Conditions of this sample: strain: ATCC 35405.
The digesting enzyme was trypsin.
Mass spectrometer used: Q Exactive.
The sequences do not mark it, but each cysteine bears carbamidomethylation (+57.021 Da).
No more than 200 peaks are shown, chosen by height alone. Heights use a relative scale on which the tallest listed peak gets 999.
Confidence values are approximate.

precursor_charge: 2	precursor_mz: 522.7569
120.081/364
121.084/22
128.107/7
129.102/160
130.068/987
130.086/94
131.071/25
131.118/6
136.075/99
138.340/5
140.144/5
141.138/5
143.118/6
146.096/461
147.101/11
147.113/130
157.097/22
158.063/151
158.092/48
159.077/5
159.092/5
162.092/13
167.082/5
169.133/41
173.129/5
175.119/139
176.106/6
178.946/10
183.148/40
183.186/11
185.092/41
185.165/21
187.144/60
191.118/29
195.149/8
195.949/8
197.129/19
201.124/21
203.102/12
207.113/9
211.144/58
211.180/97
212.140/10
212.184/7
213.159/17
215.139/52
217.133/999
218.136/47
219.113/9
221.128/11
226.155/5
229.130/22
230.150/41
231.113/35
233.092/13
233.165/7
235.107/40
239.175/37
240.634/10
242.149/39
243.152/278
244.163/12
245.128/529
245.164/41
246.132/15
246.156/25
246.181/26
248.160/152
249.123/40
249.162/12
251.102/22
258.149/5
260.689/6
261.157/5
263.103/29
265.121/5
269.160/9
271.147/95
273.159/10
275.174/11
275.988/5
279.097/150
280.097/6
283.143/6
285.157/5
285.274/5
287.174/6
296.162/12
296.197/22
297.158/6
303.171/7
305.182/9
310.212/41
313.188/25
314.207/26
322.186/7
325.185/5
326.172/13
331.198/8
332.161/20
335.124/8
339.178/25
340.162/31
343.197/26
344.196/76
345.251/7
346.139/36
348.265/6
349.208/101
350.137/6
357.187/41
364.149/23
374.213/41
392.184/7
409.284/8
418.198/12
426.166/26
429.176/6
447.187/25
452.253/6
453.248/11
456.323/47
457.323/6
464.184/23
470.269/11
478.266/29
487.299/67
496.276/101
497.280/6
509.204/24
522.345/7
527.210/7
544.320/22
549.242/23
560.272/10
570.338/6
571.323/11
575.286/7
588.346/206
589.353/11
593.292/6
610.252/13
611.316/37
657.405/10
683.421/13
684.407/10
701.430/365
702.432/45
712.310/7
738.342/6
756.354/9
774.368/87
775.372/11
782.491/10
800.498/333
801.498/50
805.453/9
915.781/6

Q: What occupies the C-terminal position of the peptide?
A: That is lysine (K).

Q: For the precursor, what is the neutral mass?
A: 1043.499 Da = 2 × (m/z − 1.00728).

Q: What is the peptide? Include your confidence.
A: [Delta:H(2)C(2)]-MIYDFTTK
Reliability: fairly confident, 90%

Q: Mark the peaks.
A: y1 at 147.113; y2 at 248.160; y3 at 349.208; y4 at 496.276; y6 at 774.368; b1 at 158.063; b2 at 271.147; b4 at 549.242; y1-18 at 129.102; y1-17 at 130.086; y2-18 at 230.150; y3-18 at 331.198; y4-18 at 478.266; y5-18 at 593.292; y6-18 at 756.354; a1 at 130.068; a2 at 243.152; int(DFT-18) at 346.139; int(DFT) at 364.149; int(IYD) at 392.184; int(YDF) at 426.166; int(YDFT) at 527.210; F immonium at 120.081; Y immonium at 136.075; F immonium isotope at 121.084; a1 isotope at 131.071; y2 isotope at 249.162; y4 isotope at 497.280; y6 isotope at 775.372

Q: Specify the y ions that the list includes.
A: y1, y2, y3, y4 and y6.

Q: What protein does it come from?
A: cysteine-S-conjugate beta-lyase (TDE_1669, Q73M41), residues 1 to 8.